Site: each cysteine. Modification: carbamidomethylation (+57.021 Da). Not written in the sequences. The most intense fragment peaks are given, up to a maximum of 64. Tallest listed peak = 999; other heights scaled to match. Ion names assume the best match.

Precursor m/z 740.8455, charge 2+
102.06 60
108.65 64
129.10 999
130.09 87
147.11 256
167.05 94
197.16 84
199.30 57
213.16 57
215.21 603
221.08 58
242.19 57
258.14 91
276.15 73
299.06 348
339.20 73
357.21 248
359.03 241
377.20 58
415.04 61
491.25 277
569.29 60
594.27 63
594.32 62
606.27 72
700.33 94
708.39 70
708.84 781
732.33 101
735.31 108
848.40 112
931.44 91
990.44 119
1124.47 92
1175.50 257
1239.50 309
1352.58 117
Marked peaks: y1 = 147.11 | y2 = 276.15 | y3 = 377.20 | y4 = 491.25 | y5 = 606.27 | y6 = 735.31 | y7 = 848.40 | y9 = 1124.47 | y10 = 1239.50 | y11 = 1352.58 | b2 = 242.19 | b3 = 357.21 | b8 = 990.44 | y1-H2O = 129.10 | y1-NH3 = 130.09 | y2-H2O = 258.14 | y8-CH4SO = 931.44 | y10-CH4SO = 1175.50 | b3-H2O = 339.20 | b5-CH4SO = 569.29 | b10-H2O++ = 594.27 | parent-CH4SO++ = 708.84 | parent-NH3++ = 732.33 | immonium E = 102.06
Best hit: KLDEM[Oxidation]LEDNTEK 0.99
Error: +0.1 ppm | Cleavages seen: 10 of 11 | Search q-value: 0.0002

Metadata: The proteins underwent trypsin digestion.